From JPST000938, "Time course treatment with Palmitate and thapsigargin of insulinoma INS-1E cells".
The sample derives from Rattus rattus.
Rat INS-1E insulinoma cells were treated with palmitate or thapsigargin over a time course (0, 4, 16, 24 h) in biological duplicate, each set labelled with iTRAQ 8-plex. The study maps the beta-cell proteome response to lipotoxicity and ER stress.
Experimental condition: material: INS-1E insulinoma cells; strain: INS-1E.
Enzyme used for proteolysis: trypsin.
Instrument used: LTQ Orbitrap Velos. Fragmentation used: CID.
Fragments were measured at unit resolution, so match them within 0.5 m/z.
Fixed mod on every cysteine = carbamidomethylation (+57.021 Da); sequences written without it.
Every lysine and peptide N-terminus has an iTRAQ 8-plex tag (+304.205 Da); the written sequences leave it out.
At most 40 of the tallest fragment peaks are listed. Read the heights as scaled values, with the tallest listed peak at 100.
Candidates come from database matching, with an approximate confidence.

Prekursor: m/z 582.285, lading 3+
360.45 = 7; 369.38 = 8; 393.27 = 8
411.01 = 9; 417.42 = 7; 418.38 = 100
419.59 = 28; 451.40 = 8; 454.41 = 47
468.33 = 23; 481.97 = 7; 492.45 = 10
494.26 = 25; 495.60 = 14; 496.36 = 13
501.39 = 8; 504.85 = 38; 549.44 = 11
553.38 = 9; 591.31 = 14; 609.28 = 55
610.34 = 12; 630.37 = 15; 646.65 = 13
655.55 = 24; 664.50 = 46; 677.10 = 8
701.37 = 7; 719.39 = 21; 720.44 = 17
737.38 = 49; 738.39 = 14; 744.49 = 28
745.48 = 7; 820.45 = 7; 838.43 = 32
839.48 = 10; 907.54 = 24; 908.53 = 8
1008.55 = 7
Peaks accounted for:
393.27,y2
494.26,y3
609.28,y4
737.38,y5
369.38,y5^2+
838.43,y6
501.39,y7^2+
664.50,y10^2+
418.38,b1
630.37,b3
744.49,b4
907.54,b5
454.41,b5^2+
1008.55,b6
504.85,b6^2+
677.10,b9^2+
591.31,y4-H2O
719.39,y5-H2O
360.45,y5-H2O^2+
820.45,y6-H2O
492.45,y7-H2O^2+
549.44,y8-H2O^2+
655.55,y10-H2O^2+
610.34,y4 isotope
738.39,y5 isotope
745.48,b4 isotope
839.48,y6 isotope
908.53,b5 isotope
Proposed peptide: LPDNYTQDTW(+31.99)R
Estimated confidence: probable, 85%
Runners-up: something else [unlikely, 15%]
PTMs: dioxidation on W10; Cleavages seen: 8 of 10; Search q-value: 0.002; Neutral mass: 1743.833 Da